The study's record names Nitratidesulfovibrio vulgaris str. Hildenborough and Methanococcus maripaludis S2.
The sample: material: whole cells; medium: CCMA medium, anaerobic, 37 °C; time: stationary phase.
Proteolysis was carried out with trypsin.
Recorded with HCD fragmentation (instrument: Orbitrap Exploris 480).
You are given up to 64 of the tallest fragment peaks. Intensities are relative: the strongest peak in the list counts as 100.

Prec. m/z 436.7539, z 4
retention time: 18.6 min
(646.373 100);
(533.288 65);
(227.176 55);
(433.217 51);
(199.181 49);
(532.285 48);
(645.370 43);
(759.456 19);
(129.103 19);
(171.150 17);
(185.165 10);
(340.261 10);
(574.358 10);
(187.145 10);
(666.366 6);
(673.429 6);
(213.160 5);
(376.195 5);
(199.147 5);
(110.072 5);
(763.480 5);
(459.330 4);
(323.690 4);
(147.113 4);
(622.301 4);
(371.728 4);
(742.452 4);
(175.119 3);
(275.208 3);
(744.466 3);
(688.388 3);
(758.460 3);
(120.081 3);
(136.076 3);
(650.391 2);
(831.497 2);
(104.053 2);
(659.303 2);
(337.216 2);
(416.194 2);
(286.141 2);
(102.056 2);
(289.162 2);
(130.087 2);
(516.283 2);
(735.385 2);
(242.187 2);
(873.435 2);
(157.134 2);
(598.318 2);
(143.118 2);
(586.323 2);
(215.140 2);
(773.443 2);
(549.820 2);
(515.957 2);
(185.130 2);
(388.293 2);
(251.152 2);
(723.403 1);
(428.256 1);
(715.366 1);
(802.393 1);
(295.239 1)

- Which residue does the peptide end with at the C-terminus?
  K, lysine.

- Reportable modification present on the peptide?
  None to report.

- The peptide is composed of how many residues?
  The peptide has 16 residues.

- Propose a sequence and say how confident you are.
  * VVTIKQDESAVDALKK: near certain

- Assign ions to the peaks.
  147.11: y1
275.21: y2
388.29: y3
459.33: y4
574.36: y5
673.43: y6
337.22: y6++
744.47: y7
831.50: y8
666.37: y12++
773.44: y14++
515.96: y14+++
199.15: b2
129.10: y1-H2O
130.09: y1-NH3
171.15: a2
286.14: internal AVD
102.06: imm E
Likely also present: ILIVGSGGR (2+), giving y1 175.12, b2 227.18, y3 289.16, b3 340.26, y4 376.20, y5 433.22, y6 532.29, y7 645.37, y8 758.46